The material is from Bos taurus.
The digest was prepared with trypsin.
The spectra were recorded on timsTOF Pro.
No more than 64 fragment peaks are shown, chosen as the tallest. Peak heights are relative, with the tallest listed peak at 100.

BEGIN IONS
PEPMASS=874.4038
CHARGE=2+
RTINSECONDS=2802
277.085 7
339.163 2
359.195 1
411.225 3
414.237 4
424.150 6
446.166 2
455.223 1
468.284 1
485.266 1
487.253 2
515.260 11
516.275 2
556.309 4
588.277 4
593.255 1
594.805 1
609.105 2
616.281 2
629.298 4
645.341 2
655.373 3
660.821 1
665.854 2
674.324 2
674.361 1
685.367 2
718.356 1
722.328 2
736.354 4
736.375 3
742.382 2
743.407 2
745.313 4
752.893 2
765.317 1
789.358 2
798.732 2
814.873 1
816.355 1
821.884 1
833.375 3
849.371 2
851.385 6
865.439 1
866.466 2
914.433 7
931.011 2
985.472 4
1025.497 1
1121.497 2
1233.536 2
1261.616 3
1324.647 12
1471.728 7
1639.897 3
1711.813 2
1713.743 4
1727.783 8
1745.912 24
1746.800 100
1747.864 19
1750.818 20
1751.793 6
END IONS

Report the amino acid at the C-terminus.
Arginine [R].

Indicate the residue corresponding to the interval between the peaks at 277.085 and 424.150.
The gap equals 147.065 and corresponds to phenylalanine (F), which has a residue mass of 147.068.

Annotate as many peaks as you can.
277.085 is b2 | 411.225 is internal PIEA | 424.150 is b3 | 487.253 is internal FPIE | 515.260 is y4 | 616.281 is b5-H2O | 629.298 is y5 | 736.354 is y13++ | 742.382 is y6 | 745.313 is b6-H2O | 816.355 is b7-H2O | 914.433 is y8 | 985.472 is y9 | 1233.536 is b11 | 1324.647 is y12 | 1471.728 is y13

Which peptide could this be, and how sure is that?
EM[+15.9949]FPIEAGDINPENR
ID confidence: 0.99